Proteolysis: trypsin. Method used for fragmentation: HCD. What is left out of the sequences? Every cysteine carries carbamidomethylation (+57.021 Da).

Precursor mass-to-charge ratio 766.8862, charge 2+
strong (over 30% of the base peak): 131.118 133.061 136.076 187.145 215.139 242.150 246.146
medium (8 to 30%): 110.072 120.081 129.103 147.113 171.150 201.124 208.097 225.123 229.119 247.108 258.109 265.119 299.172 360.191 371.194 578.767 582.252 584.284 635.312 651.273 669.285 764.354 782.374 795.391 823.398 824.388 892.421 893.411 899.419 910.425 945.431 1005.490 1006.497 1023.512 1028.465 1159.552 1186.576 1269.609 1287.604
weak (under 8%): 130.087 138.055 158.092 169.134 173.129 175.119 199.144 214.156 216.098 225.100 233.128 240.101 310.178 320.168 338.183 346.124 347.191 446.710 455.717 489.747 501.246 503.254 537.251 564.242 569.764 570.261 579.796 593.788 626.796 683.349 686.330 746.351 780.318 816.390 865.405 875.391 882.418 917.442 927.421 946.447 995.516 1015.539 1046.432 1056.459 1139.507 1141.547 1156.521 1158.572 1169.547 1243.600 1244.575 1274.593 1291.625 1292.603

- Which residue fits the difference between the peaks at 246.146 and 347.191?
  Delta = 101.045; match: threonine (T) (residue mass 101.048).

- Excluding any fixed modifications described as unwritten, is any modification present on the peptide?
  No, none.

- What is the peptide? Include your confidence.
    LQESEVHSIYTLN - 99%

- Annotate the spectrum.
  133.061 = y1; 246.146 = y2; 347.191 = y3; 1291.625 = y11; 242.150 = b2; 371.194 = b3; 686.330 = b6; 823.398 = b7; 910.425 = b8; 455.717 = b8 2+; 1023.512 = b9; 1186.576 = b10; 593.788 = b10 2+; 1287.604 = b11; 229.119 = y2-NH3; 1274.593 = y11-NH3; 225.123 = b2-NH3; 892.421 = b8-H2O; 893.411 = b8-NH3; 446.710 = b8-H2O 2+; 1005.490 = b9-H2O; 1006.497 = b9-NH3; 503.254 = b9-H2O 2+; 1169.547 = b10-NH3; 1269.609 = b11-H2O; 635.312 = b11-H2O 2+; 214.156 = a2; 995.516 = a9; 173.129 = internal SI-CO; 187.145 = internal TL-CO; 201.124 = internal SI; 215.139 = internal TL; 225.100 = internal HS; 247.108 = internal YT-H2O; 258.109 = internal QE; 265.119 = internal YT; 338.183 = internal HSI; 346.124 = internal ESE; 501.246 = internal HSIY; 110.072 = Imm-H; 136.076 = Imm-Y

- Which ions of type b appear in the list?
  b2, b3, b6, b7, b8, b9, b10 and b11.

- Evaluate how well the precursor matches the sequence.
  The theoretical m/z is 766.8832, which gives an error of +3.9 ppm.

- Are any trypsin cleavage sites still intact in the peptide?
  Missed cleavages: none.